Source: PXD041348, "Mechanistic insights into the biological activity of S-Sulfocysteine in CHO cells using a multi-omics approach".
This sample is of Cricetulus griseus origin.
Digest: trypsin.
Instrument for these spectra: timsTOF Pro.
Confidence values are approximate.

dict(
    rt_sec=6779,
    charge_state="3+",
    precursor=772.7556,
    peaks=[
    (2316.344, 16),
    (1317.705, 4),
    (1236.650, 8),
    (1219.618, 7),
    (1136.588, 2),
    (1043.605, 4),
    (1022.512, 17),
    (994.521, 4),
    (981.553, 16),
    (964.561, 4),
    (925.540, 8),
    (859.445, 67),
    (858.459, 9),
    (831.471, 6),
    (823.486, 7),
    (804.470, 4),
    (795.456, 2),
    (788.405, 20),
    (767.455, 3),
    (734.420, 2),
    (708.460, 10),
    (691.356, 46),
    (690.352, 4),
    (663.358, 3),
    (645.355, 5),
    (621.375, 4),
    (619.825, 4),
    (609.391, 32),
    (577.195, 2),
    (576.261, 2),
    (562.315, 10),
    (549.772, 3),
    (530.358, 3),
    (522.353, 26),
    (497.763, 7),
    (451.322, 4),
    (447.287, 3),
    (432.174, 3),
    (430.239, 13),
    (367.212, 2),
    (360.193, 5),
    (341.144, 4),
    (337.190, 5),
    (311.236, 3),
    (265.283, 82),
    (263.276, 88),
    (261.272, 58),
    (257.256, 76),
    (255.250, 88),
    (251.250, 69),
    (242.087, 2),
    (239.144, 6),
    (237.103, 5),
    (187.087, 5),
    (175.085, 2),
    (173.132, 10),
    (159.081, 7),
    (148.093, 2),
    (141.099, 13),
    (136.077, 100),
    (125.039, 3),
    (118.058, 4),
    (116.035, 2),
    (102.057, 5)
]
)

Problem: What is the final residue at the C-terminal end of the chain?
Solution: The residue is lysine (K).

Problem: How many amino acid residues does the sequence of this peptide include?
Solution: 17 residues in total.

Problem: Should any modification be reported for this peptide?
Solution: Yes, the peptide is modified: a TMTpro tag on the N-terminus and a TMTpro tag on K17.

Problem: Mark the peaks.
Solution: y1 +K[+304.2071] = 451.322, y2 +A = 522.353, y3 +S = 609.391, y4 +V = 708.460, y5 +D = 823.486, y7 +GT = 981.553, b2 +[+304.2071]-AA = 447.287, b3 +D = 562.315, b4 +E = 691.356, b5 +P = 788.405, b6 +A = 859.445, b7 +Y = 1022.512, b9 +LT = 1236.650, b10-H2O = 1317.705, a4 = 663.358, a7 = 994.521, imm. Y = 136.077

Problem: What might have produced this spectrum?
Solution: [+304.2071]-AADEPAYLTVGTDVSAK[+304.2071] 0.99

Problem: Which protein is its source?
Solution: AT-rich interactive domain-containing protein 4A (I79_020213, G3I9G6), residues 182 to 198; number of other genes with the same peptide: 1.